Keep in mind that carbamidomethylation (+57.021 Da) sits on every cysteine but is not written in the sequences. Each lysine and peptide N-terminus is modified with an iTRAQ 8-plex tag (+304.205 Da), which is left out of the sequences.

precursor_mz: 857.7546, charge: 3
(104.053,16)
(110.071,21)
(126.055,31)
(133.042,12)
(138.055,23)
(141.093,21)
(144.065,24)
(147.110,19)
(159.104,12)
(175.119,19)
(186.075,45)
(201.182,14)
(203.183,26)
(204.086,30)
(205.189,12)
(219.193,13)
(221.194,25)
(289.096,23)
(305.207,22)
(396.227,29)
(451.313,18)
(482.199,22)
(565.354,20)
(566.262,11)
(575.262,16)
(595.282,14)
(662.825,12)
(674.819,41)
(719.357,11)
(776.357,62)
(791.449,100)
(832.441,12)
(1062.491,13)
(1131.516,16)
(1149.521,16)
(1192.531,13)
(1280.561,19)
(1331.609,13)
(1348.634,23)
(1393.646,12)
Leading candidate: GQNDIDDSMICAGVPEGGK, confident, 99%
Elemental formula: C92[13C]14H175N29[15N]2O38S2
Precursor error: -5.7 ppm
Share of listed intensity explained: 35%
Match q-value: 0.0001
Cleavage: one end was not made by the enzyme
Explained peaks:
mz,ion
104.053,imm. M
133.042,imm. C(cam)
289.096,internal CAG
396.227,y5^2
451.313,y1
565.354,y3
719.357,b4
791.449,y5
832.441,b5
1062.491,b7
1131.516,b8-H2O
1149.521,b8
1280.561,b9
1393.646,b10

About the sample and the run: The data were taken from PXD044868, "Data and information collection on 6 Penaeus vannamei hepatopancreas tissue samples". Species of origin: Penaeus vannamei. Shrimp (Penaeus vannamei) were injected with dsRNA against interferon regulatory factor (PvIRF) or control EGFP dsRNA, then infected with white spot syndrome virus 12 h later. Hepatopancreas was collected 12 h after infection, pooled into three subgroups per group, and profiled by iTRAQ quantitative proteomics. The protease here was trypsin. These spectra were measured on Q Exactive HF.